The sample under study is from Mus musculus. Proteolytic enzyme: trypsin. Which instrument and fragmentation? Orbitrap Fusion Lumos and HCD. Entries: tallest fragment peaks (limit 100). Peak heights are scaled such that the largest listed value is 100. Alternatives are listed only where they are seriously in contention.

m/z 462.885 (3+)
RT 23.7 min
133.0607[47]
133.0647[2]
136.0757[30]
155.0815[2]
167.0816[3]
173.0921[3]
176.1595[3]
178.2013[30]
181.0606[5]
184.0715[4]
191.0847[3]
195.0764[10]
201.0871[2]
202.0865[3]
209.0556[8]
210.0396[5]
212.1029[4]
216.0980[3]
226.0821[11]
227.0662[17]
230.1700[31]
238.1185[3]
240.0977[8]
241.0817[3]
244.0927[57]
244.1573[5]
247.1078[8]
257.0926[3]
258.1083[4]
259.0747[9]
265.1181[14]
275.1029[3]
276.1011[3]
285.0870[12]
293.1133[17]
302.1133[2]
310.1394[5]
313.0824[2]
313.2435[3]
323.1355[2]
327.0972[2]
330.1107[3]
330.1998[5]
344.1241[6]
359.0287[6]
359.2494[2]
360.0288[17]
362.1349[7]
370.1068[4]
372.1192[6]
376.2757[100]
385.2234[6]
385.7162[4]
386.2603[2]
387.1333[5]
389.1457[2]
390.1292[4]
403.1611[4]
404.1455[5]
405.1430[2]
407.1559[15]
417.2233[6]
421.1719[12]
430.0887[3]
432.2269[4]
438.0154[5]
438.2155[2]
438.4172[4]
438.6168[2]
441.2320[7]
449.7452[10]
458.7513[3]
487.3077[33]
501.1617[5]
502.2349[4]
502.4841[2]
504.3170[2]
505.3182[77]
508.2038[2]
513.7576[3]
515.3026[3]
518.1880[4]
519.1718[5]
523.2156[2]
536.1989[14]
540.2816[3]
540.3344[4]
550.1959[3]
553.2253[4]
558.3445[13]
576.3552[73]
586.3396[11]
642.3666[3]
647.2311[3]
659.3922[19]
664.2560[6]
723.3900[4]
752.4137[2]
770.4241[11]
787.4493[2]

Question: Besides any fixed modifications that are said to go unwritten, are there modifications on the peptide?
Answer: Yes. Present: oxidation on M6 and a TMT 6/10/11-plex tag on K9.

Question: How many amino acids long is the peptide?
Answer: Number of residues: 9.

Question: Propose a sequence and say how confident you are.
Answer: DQYEQM[Oxidation]AEK[TMT6plex]
Certainty: 99%
Other possibilities: none close

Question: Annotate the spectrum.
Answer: 136.08 Imm-Y, 173.09 internal AE-CO, 201.09 internal AE, 216.10 a2, 226.08 b2-H2O, 227.07 b2-NH3, 230.17 cleaved tag, 240.10 internal EQ-H2O, 244.09 b2, 244.16 y2-H2O²⁺, 258.11 internal EQ, 265.12 internal YE-CO, 275.10 internal YE-H2O, 276.10 internal QM[Oxidation], 293.11 internal YE, 359.25 y1-NH3, 376.28 y1, 387.13 internal EQM[Oxidation]-H2O, 389.15 b3-H2O, 390.13 b3-NH3, 403.16 internal QYE-H2O, 405.14 internal EQM[Oxidation], 407.16 b3, 417.22 y5-H2O²⁺, 421.17 internal QYE, 487.31 y2-H2O, 505.32 y2, 508.20 a4, 518.19 b4-H2O, 519.17 b4-NH3, 536.20 b4, 558.34 y3-H2O, 576.36 y3, 647.23 b5-NH3, 659.39 y4-CH4SO, 664.26 b5, 723.39 y4, 787.45 y5-CH4SO

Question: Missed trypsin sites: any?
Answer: Zero missed sites.